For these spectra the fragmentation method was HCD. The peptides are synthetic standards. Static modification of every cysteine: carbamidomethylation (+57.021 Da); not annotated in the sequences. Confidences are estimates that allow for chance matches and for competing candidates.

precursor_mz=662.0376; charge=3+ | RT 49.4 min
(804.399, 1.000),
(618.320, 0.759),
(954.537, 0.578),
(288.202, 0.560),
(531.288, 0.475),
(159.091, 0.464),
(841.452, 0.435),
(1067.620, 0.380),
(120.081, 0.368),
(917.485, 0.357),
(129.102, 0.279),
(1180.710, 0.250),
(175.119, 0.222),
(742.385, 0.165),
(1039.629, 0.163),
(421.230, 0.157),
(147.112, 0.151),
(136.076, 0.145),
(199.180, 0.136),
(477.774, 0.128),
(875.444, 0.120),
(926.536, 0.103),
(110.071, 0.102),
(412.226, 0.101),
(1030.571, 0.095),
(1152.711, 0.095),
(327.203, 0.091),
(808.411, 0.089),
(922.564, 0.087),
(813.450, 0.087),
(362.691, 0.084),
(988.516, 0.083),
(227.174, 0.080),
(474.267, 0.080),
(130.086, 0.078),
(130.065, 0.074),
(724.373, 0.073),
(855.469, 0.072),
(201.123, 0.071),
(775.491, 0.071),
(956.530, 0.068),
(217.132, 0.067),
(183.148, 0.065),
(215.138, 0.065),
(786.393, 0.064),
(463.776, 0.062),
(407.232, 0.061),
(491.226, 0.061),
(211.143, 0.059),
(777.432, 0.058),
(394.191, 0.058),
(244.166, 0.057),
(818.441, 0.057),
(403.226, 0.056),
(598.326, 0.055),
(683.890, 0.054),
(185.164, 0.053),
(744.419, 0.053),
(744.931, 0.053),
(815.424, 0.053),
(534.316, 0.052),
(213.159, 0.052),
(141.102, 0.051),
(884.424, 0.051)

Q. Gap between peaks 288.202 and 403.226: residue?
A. The separation is 115.024, consistent with aspartate (D) at residue mass 115.027.

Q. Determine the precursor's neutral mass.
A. 1983.091 Da, which is the difference m/z − 1.00728 multiplied by 3.

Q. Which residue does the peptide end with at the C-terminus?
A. Arginine, R.

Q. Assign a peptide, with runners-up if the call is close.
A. VAREQGTVLLLWSGADLR
P(correct): 99%

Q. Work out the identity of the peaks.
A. [(159.09, "Imm-W"), (175.12, "y1"), (185.16, "VL-CO internal"), (199.18, "LL-CO internal"), (201.12, "TV internal"), (213.16, "VL internal"), (227.17, "LL internal"), (288.20, "y2"), (362.69, "b7-H2O^2"), (394.19, "y7-NH3^2"), (403.23, "y3"), (412.23, "b8-H2O^2"), (421.23, "b8^2"), (474.27, "y4"), (477.77, "b9^2"), (531.29, "y5"), (534.32, "b10^2"), (618.32, "y6"), (683.89, "b12^2"), (724.37, "b7-H2O"), (742.39, "b7"), (786.39, "y7-H2O"), (804.40, "y7"), (841.45, "b8"), (917.49, "y8"), (926.54, "a9"), (954.54, "b9"), (1030.57, "y9"), (1039.63, "a10"), (1067.62, "b10"), (1152.71, "a11"), (1180.71, "b11")]